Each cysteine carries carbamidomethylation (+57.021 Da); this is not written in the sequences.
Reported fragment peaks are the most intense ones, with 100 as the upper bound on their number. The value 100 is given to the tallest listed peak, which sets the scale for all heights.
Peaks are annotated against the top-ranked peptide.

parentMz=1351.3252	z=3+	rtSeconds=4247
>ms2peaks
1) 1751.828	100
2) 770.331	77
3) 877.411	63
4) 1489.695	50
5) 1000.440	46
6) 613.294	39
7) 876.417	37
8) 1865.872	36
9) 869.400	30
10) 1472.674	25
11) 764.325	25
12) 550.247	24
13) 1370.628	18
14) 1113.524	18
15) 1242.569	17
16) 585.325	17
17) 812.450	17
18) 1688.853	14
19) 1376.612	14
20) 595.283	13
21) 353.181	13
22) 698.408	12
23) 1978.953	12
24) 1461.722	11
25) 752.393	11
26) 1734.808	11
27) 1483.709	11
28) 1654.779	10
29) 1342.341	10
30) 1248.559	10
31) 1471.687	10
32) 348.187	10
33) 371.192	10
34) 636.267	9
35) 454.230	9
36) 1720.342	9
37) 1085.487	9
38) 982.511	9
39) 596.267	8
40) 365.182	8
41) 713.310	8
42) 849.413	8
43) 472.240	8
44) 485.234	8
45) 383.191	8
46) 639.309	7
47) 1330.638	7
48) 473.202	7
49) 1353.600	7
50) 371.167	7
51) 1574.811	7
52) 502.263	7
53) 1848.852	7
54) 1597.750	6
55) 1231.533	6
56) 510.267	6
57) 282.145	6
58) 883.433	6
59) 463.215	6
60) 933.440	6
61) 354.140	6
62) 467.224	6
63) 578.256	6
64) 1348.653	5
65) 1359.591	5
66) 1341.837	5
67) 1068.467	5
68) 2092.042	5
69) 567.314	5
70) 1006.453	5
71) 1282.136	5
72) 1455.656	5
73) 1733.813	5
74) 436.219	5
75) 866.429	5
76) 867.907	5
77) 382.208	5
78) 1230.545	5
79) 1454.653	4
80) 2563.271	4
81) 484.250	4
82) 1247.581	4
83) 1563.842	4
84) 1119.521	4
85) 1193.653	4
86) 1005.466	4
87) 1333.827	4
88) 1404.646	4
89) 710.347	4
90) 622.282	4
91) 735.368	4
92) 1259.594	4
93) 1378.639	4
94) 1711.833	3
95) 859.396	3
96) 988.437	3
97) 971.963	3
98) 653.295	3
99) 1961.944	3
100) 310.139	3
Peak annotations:
- 348.187: y3
- 463.215: y4
- 550.247: y5
- 713.310: y6
- 770.331: y7
- 869.400: y8
- 1000.440: y9
- 1113.524: y10
- 1242.569: y11
- 1370.628: y12
- 1483.709: y13
- 1597.750: y14
- 1654.779: y15
- 1751.828: y16
- 876.417: y16(2+)
- 1865.872: y17
- 933.440: y17(2+)
- 1978.953: y18
- 2092.042: y19
- 2563.271: y24
- 1282.136: y24(2+)
- 1720.342: y31(2+)
- 1961.944: y35(2+)
- 371.192: b3
- 485.234: b4
- 613.294: b5
- 710.347: b6
- 1085.487: b9
- 1248.559: b10
- 1376.612: b11
- 1489.695: b12
- 1353.600: y12-NH3
- 1733.813: y16-H2O
- 1734.808: y16-NH3
- 867.907: y16-NH3(2+)
- 1848.852: y17-NH3
- 1711.833: y31-NH3(2+)
- 353.181: b3-H2O
- 467.224: b4-H2O
- 595.283: b5-H2O
- 596.267: b5-NH3
- 1068.467: b9-NH3
- 1230.545: b10-H2O
- 1231.533: b10-NH3
- 1359.591: b11-NH3
- 1471.687: b12-H2O
- 1472.674: b12-NH3
- 310.139: int PPD
- 371.167: int QNQ
- 382.208: int LNPG
- 472.240: int PTTTA
- 473.202: int PPDY
- 484.250: int LQNQ
- 502.263: int YQIP
- 510.267: int PGNLQ
- 585.325: int PTTTAL
- 636.267: int PPDYY
- 639.309: int PGNLQE
- 764.325: int PPDYYQ
Candidate: ELQNQPPDYYQIPTTTALLNPGNLQEIMVGYSDSNK
Estimated confidence: 0.99
Alternative assignments: none
Mods: none
Precursor error: +0.4 ppm
Explained intensity: 74%
Bonds covered: 26 of 35
From protein: Phosphoenolpyruvate carboxylase (ppc, P74299)
Position in protein: 645-680
Precursor neutral mass: 4050.954 Da
Order not fixed by the main ion series: L2-Q3, P7-Y9, P13-A17, S34-K36

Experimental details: Sample origin: Synechocystis sp. PCC 6803 substr. GT-I. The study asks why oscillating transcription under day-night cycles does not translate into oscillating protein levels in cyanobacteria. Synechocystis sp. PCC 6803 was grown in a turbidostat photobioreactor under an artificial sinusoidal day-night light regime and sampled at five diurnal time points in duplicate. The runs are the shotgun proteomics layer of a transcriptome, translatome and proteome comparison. Experimental condition: strain: PCC 6803 substrain GT-I; material: cells; medium: BG-11; setting: turbidostat photobioreactor, artificial day-night light regime, 7% CO2. Digestion of the proteins employed trypsin. The instrument in this experiment was Q Exactive HF; ions were fragmented by HCD.